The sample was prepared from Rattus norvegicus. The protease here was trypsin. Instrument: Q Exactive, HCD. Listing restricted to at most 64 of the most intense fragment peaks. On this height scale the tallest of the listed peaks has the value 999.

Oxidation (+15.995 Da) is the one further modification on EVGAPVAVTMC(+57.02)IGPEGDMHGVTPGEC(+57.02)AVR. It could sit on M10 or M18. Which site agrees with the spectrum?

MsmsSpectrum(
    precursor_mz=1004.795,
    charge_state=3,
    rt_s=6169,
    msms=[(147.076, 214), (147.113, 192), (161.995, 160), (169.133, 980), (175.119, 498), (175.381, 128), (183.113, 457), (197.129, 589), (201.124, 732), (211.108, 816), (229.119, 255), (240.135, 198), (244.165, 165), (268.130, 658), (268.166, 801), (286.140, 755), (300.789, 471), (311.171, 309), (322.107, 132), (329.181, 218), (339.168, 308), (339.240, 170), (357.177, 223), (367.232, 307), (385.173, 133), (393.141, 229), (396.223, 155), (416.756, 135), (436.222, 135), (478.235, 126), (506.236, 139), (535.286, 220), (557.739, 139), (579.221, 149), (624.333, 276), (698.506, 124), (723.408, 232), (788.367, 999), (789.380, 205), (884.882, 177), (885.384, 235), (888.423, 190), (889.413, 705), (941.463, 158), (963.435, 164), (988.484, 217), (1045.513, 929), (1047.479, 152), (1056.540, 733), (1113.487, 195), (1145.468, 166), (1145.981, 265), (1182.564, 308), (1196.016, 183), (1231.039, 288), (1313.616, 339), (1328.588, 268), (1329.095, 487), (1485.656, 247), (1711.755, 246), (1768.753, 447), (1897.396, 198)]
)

The ions y12 at 1313.616, y14 at 1485.656 and y17 at 1768.753 fit M10 and not M18. Assigned site M10: EVGAPVAVTM(+15.99)C(+57.02)IGPEGDMHGVTPGEC(+57.02)AVR.

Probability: 0.99
Annotation: int PV-CO = 169.133, y1 = 175.119, int PV = 197.129, a2 = 201.124, b2-H2O = 211.108, b2 = 229.119, b3-H2O = 268.130, int APV = 268.166, b3 = 286.140, a4 = 329.181, b4-H2O = 339.168, b4 = 357.177, int PVAV = 367.232, int TPGE = 385.173, b5-H2O = 436.222, b6-H2O = 535.286, b7 = 624.333, b8 = 723.408, y7 = 788.367, y17++ = 884.882, y17++ isotope = 885.384, y8 = 889.413, y9 = 988.484, y10 = 1045.513, b11-H2O = 1113.487, y21++ = 1145.468, y11 = 1182.564, y12 = 1313.616, y25++ = 1328.588, y25++ isotope = 1329.095, y14 = 1485.656, y16 = 1711.755, y17 = 1768.753